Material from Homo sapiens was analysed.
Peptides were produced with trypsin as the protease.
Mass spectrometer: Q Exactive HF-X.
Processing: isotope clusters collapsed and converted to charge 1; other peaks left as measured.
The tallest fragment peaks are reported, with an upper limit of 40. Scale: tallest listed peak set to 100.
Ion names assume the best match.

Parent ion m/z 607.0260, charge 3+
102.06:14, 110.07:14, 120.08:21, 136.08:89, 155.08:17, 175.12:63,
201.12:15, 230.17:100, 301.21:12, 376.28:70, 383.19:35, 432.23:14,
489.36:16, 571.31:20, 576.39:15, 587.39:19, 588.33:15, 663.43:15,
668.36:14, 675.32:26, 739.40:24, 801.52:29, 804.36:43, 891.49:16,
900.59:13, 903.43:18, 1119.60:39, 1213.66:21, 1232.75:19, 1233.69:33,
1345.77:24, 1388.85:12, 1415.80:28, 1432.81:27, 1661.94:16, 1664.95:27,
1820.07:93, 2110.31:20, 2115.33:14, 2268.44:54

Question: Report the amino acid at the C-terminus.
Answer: The residue is arginine (R).

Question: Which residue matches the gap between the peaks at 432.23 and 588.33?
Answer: The gap equals 156.10 and corresponds to arginine (R), which has a residue mass of 156.10.

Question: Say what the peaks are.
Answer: 175.12: y1 +R | 587.39: y5 | 801.52: y7 +TI | 900.59: y8 +V | 432.23: b2 +[+229.1629]-SD | 588.33: b3 +R | 1119.60: b8 | 1345.77: b10 +IL | 1432.81: b11 +S | 571.31: b3-NH3 | 668.36: b4-NH3 | 739.40: b5-NH3 | 136.08: imm Y | 230.17: intact tag

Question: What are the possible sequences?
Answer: [+229.1629]-SDRPAYVTILSLVR
Probability: 0.99

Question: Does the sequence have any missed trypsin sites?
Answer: None.

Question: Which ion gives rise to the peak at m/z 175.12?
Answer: Assignment for m/z 175.12: y1, i.e. the last residue (R), charge 1+.

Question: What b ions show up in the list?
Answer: b2, b3, b8, b10 and b11.